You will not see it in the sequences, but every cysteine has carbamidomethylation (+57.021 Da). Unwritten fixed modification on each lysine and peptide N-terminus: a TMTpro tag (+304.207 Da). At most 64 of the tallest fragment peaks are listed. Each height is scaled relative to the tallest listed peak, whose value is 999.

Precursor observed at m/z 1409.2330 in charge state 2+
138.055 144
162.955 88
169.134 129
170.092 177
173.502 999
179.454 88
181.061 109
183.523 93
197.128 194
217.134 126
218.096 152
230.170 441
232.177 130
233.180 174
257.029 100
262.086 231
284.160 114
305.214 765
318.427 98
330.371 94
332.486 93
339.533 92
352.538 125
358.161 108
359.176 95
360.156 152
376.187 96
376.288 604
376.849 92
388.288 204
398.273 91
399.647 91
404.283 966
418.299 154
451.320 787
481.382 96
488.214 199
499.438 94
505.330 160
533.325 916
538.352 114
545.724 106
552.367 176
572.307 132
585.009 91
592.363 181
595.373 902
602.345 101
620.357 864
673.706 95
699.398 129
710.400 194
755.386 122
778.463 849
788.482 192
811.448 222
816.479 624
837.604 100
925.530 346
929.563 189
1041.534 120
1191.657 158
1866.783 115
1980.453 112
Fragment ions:
| m/z | ion |
|---|---|
| 169.134 | int. PV-CO |
| 197.128 | int. PV |
| 284.160 | int. SPV |
| 305.214 | cleaved tag |
| 358.161 | int. DLE |
| 376.187 | int. IFD |
| 376.288 | a1 |
| 404.283 | b1 |
| 451.320 | y1 |
| 505.330 | a2 |
| 533.325 | b2 |
| 538.352 | y2 |
| 572.307 | int. PVIFD |
| 592.363 | a3 |
| 595.373 | y3 |
| 602.345 | b3-H2O |
| 620.357 | b3 |
| 699.398 | b4-H2O |
| 710.400 | y4 |
| 788.482 | a5 |
| 811.448 | y5 |
| 816.479 | b5 |
| 929.563 | b6 |
| 1041.534 | y7 |
| 1191.657 | b8 |
Interpretation: VESPVIFDLEDLDTETDGSK (99%)
Modified residues: only the fixed ones | Monoisotopic mass: 2816.4464 Da | Share of listed intensity explained: 56% | Backbone bonds with an ion: 12 of 19 | Neutral mass: 2816.451 Da

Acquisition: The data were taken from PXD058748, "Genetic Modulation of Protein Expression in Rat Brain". Source organism: Rattus norvegicus. Recorded for this sample: material: whole brain. Peptides were produced with trypsin as the protease. Acquired on Orbitrap Fusion with HCD.